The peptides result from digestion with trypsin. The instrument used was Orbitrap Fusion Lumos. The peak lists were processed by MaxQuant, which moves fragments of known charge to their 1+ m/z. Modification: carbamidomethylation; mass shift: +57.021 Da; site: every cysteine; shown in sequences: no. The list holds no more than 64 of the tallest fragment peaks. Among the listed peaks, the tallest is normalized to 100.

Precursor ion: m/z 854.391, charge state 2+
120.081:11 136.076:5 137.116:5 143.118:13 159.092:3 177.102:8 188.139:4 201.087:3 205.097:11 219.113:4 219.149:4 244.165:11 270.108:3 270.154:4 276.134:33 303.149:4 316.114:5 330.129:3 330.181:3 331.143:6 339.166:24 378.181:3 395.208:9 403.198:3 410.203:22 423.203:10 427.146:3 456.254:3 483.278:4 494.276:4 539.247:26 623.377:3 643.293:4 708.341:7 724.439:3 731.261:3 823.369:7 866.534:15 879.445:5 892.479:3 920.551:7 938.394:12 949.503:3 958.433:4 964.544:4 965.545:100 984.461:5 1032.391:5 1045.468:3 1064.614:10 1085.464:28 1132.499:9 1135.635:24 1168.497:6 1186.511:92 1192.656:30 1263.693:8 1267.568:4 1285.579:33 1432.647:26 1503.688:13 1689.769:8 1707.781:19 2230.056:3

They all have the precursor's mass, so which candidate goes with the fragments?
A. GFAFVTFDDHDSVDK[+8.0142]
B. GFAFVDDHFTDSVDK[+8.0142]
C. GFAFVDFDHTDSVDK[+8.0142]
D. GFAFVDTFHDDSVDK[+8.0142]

A, which is GFAFVTFDDHDSVDK[+8.0142]. Count of matched b and y ions: 14 for A, 11 for B, 10 for C and 11 for D.

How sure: 0.99
What each peak is:
imm. F 120.081
y1-H2O 137.116
a2 177.102
b2 205.097
int. FA 219.113
y2 270.154
b3 276.134
a4 395.208
b4 423.203
y4 456.254
y11++ 643.293
y6 708.341
y7 823.369
y8 938.394
y9 1085.464
y10-H2O 1168.497
y10 1186.511
y11-H2O 1267.568
y11 1285.579
y12 1432.647
y13 1503.688
prec 1707.781